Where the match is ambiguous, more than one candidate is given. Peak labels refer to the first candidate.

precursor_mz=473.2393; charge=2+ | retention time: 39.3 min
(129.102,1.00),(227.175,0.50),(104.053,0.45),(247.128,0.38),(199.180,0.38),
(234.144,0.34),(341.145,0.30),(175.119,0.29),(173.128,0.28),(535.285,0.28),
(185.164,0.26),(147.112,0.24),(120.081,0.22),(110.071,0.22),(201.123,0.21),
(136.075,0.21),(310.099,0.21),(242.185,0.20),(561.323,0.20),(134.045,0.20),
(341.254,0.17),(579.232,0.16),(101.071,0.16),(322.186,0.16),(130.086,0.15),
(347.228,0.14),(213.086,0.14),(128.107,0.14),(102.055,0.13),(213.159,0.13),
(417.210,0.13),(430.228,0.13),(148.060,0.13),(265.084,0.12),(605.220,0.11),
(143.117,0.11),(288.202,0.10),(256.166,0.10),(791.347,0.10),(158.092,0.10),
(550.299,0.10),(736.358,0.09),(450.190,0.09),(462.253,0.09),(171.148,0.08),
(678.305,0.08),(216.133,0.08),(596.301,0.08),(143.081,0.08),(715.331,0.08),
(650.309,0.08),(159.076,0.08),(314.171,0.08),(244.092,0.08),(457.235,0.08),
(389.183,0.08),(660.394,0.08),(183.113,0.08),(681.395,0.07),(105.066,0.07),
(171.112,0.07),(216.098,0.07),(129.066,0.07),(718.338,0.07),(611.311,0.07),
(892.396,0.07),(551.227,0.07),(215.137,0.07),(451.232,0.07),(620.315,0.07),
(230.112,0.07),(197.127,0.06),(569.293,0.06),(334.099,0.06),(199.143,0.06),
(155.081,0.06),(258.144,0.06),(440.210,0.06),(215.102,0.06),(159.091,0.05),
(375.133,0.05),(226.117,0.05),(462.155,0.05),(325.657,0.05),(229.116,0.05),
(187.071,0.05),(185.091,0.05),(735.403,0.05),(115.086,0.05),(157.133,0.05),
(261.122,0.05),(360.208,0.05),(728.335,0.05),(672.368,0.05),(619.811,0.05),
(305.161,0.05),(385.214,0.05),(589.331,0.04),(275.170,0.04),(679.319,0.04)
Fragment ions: none
Call: unknown
Precursor neutral mass: 944.464 Da

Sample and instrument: Species sampled: Drosophila melanogaster. The peptides result from digestion with trypsin. Spectra were acquired by HCD fragmentation; the instrument was Q Exactive.